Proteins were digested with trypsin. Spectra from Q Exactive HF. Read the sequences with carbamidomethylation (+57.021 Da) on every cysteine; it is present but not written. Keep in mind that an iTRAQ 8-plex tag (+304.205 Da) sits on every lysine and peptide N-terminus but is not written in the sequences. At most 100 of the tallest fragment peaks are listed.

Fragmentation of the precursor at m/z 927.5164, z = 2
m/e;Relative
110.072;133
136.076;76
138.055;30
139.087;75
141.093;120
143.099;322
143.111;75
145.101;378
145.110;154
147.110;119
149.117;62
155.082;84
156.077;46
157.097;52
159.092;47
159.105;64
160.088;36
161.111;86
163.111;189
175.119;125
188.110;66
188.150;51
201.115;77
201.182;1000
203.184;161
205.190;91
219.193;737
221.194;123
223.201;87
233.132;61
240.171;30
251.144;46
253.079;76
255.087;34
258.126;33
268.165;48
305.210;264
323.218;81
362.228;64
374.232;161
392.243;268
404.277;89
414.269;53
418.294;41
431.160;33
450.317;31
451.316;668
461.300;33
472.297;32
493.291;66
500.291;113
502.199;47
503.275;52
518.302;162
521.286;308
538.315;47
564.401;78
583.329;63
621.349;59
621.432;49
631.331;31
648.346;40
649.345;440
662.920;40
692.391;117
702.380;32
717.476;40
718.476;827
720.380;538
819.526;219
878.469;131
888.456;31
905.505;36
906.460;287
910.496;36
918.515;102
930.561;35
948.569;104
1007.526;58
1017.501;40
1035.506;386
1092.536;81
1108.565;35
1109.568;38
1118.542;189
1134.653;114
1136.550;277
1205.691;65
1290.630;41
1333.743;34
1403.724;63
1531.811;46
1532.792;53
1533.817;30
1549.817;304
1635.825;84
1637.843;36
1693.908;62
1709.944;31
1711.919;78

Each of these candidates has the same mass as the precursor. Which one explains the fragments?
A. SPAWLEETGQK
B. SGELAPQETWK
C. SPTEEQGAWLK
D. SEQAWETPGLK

D, that is, SEQAWETPGLK. Matched b and y ions stand at 3 for A, 3 for B, 5 for C and 18 for D.

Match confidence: firm, 99%
Assigned peaks: 155.082: internal PG; 159.092: W immonium; 268.165: internal PGL; 392.243: b1; 451.316: y1; 493.291: a2; 503.275: b2-H2O; 521.286: b2; 564.401: y2; 621.349: a3; 621.432: y3; 631.331: b3-H2O; 649.345: b3; 692.391: a4; 702.380: b4-H2O; 718.476: y4; 720.380: b4; 819.526: y5; 878.469: a5; 888.456: b5-H2O; 906.460: b5; 918.515: precursor-H2O 2+; 930.561: y6-H2O; 948.569: y6; 1017.501: b6-H2O; 1035.506: b6; 1108.565: a7; 1109.568: a7 isotope; 1118.542: b7-H2O; 1134.653: y7; 1136.550: b7; 1205.691: y8; 1290.630: b9; 1333.743: y9; 1403.724: b10